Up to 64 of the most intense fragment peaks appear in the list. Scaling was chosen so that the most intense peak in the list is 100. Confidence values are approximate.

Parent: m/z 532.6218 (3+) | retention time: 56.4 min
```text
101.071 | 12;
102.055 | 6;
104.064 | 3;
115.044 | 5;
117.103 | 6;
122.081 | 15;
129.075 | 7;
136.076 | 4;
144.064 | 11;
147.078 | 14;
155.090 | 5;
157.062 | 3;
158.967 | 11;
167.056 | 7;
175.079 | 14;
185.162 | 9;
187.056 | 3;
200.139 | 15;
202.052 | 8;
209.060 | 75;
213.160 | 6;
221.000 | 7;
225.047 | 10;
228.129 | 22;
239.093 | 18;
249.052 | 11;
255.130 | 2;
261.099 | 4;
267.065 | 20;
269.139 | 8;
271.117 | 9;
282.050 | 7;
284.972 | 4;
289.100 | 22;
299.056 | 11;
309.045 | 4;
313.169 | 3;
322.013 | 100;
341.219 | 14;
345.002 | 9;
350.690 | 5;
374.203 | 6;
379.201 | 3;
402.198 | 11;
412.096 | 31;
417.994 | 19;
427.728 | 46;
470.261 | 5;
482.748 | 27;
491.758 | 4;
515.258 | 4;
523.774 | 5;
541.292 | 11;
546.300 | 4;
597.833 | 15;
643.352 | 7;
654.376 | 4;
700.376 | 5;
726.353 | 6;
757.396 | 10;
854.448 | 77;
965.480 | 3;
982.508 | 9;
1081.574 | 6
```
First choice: SSNLIVQPGGPGGERK - near certain, 99%
Modifications: none | Elemental formula: C67H114N22O23 | Precursor mass error: +0.5 ppm | Matched intensity: 36% | Precursor neutral mass: 1594.844 Da | Order taken from the database: S1-N3, G12-K16
Peak annotations: 101.071: immonium Q | 102.055: immonium E | 147.078: a2+ | 157.062: b2-H2O+ | 341.219: NLI internal | 350.690: y7++ | 374.203: a4+ | 379.201: y8++ | 402.198: b4+ | 427.728: y9++ | 482.748: y10-H2O++ | 491.758: y10++ | 541.292: y11++ | 546.300: y5+ | 597.833: y12++ | 643.352: y6+ | 654.376: y13++ | 700.376: y7+ | 757.396: y8+ | 854.448: y9+ | 965.480: y10-NH3+ | 982.508: y10+ | 1081.574: y11+

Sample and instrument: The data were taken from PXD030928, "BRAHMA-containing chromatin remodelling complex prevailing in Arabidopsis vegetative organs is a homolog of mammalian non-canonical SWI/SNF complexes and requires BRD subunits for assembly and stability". Origin (species): Arabidopsis thaliana. Sample conditions: strain: Col-0; extract: GFP-Trap immunoprecipitate, on-bead tryptic digest. The peptides come from proteins digested with trypsin. Instrument = Orbitrap Exploris 480.